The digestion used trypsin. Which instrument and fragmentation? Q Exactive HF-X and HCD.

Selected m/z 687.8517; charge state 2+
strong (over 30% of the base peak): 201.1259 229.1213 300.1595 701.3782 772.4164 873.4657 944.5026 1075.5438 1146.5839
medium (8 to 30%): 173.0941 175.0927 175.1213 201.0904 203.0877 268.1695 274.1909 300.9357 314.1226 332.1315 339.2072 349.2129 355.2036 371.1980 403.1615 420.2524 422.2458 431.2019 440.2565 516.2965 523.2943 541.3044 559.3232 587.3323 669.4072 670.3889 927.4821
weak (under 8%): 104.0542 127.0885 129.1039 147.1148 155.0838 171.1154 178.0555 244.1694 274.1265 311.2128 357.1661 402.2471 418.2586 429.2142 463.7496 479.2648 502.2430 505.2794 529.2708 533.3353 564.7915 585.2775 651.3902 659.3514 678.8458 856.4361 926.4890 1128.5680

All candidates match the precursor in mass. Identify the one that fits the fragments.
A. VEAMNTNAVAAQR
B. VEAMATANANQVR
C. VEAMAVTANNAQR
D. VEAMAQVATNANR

B, VEAMATANANQVR. The matched b and y ions number 7 for A, 14 for B, 8 for C and 8 for D.

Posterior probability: 99%
Interpreted peaks:
104.0542  imm. M
155.0838  int AT-H2O
173.0941  int AT
175.0927  int AM-CO
175.1213  y1+
201.0904  int EA
201.1259  a2+
203.0877  int AM
229.1213  b2+
274.1265  int AMA
274.1909  y2+
300.1595  b3+
314.1226  int EAM-H2O
332.1315  int EAM
402.2471  y3+
431.2019  b4+
463.7496  y9-H2O++
502.2430  b5+
516.2965  y4+
529.2708  y10-H2O++
564.7915  y11-H2O++
585.2775  b6-H2O+
587.3323  y5+
678.8458  prec-H2O++
701.3782  y6+
772.4164  y7+
856.4361  y8-NH3+
873.4657  y8+
926.4890  y9-H2O+
927.4821  y9-NH3+
944.5026  y9+
1075.5438  y10+
1128.5680  y11-H2O+
1146.5839  y11+